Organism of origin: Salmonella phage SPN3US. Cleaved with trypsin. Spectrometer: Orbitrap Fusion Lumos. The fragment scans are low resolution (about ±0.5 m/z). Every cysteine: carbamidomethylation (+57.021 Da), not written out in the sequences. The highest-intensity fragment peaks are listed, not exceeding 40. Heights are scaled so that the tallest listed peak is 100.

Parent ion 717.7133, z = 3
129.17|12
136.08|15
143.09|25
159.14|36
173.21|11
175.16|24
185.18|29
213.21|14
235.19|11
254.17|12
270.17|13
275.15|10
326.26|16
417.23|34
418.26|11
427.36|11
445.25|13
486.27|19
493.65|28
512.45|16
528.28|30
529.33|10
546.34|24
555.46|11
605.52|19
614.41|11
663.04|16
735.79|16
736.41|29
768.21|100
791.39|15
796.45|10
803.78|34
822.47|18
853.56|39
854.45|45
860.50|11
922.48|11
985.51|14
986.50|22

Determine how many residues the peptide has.
Length: 19 residues.

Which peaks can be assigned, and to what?
768.21  y(13)²⁺
854.45  y(15)²⁺
803.78  y(14)²⁺
417.23  a(4)
528.28  b(5)-H2O
175.16  y(1)
546.34  b(5)
486.27  y(4)
605.52  y(10)²⁺
663.04  y(11)²⁺
512.45  b(10)-H2O²⁺ or y(13)³⁺
136.08  imm. Y
445.25  b(4)
614.41  y(5)
427.36  b(4)-H2O
860.50  y(7)
922.48  b(17)-H2O²⁺
275.15  b(2)
529.33  b(5)-H2O isotope

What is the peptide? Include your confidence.
(pyro)-QYGITAPIDVHLM(ox)VKPVDR (prob. 99%)

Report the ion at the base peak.
mz=768.21; ion=y(13)²⁺; description=the last 13 residues (PIDVHLMVKPVDR), charge 2+

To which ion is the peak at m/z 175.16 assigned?
m/z 175.16 is labelled y(1), which refers to the last residue (R), charge 1+.

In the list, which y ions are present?
y1, y4, y5, y7, y10, y11, y13, y14 and y15.